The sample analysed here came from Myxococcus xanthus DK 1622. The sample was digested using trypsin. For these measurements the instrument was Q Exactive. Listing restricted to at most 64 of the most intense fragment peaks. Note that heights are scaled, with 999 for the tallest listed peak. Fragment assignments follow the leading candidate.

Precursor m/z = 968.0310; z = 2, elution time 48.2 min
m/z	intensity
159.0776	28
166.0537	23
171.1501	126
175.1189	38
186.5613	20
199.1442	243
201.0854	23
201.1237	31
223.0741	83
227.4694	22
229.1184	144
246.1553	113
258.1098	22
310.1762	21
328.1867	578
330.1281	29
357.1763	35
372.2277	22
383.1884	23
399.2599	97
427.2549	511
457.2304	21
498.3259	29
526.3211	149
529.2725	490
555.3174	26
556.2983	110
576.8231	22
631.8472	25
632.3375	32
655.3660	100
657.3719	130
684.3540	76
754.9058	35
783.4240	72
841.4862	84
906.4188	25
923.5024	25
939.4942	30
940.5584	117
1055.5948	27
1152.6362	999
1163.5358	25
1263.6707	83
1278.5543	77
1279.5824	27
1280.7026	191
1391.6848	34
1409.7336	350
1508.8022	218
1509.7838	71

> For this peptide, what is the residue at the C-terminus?
The residue is arginine (R).

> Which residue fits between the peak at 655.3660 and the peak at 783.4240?
The residue mass of glutamine (Q) is 128.0586, which matches the gap of 128.0580.

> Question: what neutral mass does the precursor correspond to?
Subtract 1.00728 from the m/z and multiply the result by 2: 1934.047 Da.

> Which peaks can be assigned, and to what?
{"y1 +R": 175.12, "y2 +A": 246.16, "y5 +PGE": 529.27, "y6 +K": 657.37, "y8 +AL": 841.49, "y9 +V": 940.56, "y10 +D": 1055.59, "y11 +P": 1152.64, "y11++": 576.82, "y12 +Q": 1280.70, "y13 +E": 1409.73, "y14 +V": 1508.80, "y14++": 754.91, "b2 +VV": 199.14, "b3 +E": 328.19, "b4 +V": 427.25, "b5 +V": 526.32, "b6 +E": 655.37, "b7 +Q": 783.42, "y12-NH3": 1263.67, "y12-H2O++": 631.85, "y12-NH3++": 632.34, "b3-H2O": 310.18, "a2": 171.15, "a4": 399.26, "a5": 498.33, "internal-EA": 201.09, "internal-VE-CO": 201.12, "internal-VE": 229.12, "internal-EQ": 258.11, "internal-VEQ": 357.18, "internal-EVVE": 457.23}

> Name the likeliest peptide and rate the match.
VVEVVEQPDVALKPGEAR
P(correct): 99%
Could also be: none in contention

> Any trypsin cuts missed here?
No.

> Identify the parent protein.
enoyl-[acyl-carrier-protein] reductase (MXAN_0845, Q1DE16), residues 15 to 32.